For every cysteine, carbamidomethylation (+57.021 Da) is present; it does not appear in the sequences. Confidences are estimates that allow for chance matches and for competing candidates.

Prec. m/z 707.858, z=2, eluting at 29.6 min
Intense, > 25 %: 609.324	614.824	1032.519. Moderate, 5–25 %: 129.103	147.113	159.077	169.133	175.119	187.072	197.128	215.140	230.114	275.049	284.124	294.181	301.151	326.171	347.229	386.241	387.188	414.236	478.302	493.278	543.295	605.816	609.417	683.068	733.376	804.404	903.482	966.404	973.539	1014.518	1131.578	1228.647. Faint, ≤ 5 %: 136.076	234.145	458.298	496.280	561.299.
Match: GEPVEVAAKEEEK
Confidence in the match: high
Modified residues: none
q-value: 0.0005
Protein match: Hyaluronan/mRNA-binding protein domain-containing protein (Mp_4g04410, A0AAF6B6A9)
Labelled peaks: 129.103 y1-18, 147.113 y1, 159.077 a2, 169.133 int(PV-28), 187.072 b2, 197.128 int(PV), 284.124 b3, 326.171 int(EPV), 387.188 y3-18, 496.280 int(PVEVA), 605.816 y11-18^2+, 614.824 y11^2+, 733.376 y6, 804.404 y7, 903.482 y8, 1014.518 y9-18, 1032.519 y9, 1131.578 y10, 1228.647 y11

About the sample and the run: The sample originates from Marchantia polymorpha. The sample: run type: fraction series; material: thallus with rhizoids; pooled conditions: Tak-1, Tak-2, Mpfer-1, Mpmri-1; extract: strong cation exchange fractionation; fraction: SCX fraction 6. Proteins were subjected to digestion with trypsin. Recorded with HCD fragmentation (instrument: Q Exactive Plus).